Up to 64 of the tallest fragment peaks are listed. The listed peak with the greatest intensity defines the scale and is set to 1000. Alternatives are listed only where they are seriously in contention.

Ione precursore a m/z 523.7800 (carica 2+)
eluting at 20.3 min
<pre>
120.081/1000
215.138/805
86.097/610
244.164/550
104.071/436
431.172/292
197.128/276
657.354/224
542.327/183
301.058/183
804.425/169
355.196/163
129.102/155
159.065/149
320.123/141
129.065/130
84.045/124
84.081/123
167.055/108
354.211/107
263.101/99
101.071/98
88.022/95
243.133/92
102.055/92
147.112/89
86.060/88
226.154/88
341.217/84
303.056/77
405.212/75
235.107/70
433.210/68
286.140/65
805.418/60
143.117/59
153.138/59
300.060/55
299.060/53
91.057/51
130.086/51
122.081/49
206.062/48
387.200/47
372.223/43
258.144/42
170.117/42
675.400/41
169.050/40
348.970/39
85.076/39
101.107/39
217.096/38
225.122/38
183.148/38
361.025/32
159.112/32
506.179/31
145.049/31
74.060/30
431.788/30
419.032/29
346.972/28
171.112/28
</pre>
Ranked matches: {"EIFDGIQPK": "firm"}
PTMs: none
Formula: C48H75N11O15
Error: +1.0 ppm
Explained intensity: 64%
Backbone bonds with an ion: 6 of 8
Protein match: Exportin-2 (CSE1L, P55060)
Protein positions: 808-816
Peak assignments:
  147.112 y1 +K
  244.164 y2 +P
  372.223 y3 +Q
  542.327 y5 +GI
  657.354 y6 +D
  804.425 y7 +F
  243.133 b2 +EI
  129.102 y1-18
  130.086 y1-17
  226.154 y2-18
  354.211 y3-18
  355.196 y3-17
  225.122 b2-18
  102.055 a1
  215.138 a2
  143.117 GI-28 internal
  171.112 GI internal
  235.107 FD-28 internal
  263.101 FD internal
  286.140 DGI internal
  320.123 FDG internal
  84.045 imm E-18
  84.081 imm K-17
  86.097 imm L/I
  101.071 imm Q
  101.107 imm K
  120.081 imm F

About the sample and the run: Sampled organism(s): Homo sapiens. The spectra come from peptides that were not subjected to protease digestion. The instrument in this experiment was Q Exactive HF.